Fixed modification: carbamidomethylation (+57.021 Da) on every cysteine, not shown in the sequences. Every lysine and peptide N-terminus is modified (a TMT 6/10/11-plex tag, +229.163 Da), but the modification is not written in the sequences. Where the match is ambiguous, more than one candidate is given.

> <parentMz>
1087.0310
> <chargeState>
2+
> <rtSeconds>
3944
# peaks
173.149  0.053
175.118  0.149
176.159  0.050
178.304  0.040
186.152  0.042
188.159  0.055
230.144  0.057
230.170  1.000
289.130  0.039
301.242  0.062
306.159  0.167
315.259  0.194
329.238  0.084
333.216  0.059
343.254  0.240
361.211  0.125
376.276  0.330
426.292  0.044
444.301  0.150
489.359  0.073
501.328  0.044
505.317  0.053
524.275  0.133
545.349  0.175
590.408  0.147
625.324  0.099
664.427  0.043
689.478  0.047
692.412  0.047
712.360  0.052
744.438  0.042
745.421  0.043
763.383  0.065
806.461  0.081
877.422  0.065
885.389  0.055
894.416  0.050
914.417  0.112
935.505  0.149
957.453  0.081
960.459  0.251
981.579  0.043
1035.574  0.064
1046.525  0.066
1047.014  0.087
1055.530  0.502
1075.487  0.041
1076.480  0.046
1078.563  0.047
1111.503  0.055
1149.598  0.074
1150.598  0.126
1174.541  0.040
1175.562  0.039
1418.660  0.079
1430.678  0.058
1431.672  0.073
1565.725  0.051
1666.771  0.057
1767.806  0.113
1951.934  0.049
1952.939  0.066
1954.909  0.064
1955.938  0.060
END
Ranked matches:
* LTTFNEVDM[+15.9949]SNIQEMR - 0.99
Monoisotopic mass: 2172.0394 Da; Mass error: +3.7 ppm; Intensity explained: 43%; Backbone bonds with an ion: 10 of 15; Protein: Dihydrolipoyllysine-residue succinyltransferase component of 2-oxoglutarate dehydrogenase complex, mitochondrial (Dlst, Q9D2G2); Location: 249-264; Taxon: Mus musculus; Residues whose order the peaks leave open: V7-D8, S10-E14
Identified fragments: y1 = 175.118 | tag ion = 230.170 | y2-17 = 289.130 | y2 = 306.159 | a1 = 315.259 | b1 = 343.254 | b2-18 = 426.292 | b2 = 444.301 | b3 = 545.349 | a4 = 664.427 | b4 = 692.412 | b5 = 806.461 | y7 = 877.422 | b6 = 935.505 | y8-64 = 960.459 | y9-64 = 1075.487 | b8 = 1149.598

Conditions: Species in the dataset: Homo sapiens and Mus musculus. Sample details: method: TMT isobaric labelling, high pH reversed-phase fractionation, nanoLC-MS/MS DDA; fraction: fraction 11. The sample was digested using trypsin. Note that fragmentation was by HCD.